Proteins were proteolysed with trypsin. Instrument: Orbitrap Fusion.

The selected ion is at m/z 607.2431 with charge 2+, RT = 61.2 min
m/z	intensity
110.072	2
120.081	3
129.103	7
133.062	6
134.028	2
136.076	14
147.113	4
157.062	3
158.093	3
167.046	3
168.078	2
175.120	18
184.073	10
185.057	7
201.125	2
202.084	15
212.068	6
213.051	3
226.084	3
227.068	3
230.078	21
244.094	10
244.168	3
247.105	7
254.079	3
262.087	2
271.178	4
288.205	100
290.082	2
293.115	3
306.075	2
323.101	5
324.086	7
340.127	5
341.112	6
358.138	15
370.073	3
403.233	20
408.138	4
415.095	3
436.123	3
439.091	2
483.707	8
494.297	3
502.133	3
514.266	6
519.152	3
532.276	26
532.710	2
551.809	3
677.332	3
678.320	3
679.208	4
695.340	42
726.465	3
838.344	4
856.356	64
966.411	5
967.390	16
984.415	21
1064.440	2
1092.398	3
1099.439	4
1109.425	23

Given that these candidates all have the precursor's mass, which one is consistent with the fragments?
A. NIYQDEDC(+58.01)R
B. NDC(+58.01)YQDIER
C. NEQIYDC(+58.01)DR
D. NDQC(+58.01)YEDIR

Which one? D, NDQC(+58.01)YEDIR.

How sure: very strong
Marked peaks:
  175.120 y1 +R
  288.205 y2 +I
  403.233 y3 +D
  532.276 y4 +E
  695.340 y5 +Y
  856.356 y6 +C(+58.01)
  984.415 y7 +Q
  1099.439 y8 +D
  230.078 b2 +ND
  358.138 b3 +Q
  519.152 b4 +C(+58.01)
  158.093 y1-NH3
  271.178 y2-NH3
  514.266 y4-H2O
  677.332 y5-H2O
  678.320 y5-NH3
  838.344 y6-H2O
  966.411 y7-H2O
  967.390 y7-NH3
  483.707 y7-H2O++
  212.068 b2-H2O
  213.051 b2-NH3
  340.127 b3-H2O
  341.112 b3-NH3
  202.084 a2
  244.094 DQ internal
  262.087 QC(+58.01)-CO internal
  290.082 QC(+58.01) internal
  293.115 YE internal
  136.076 imm. Y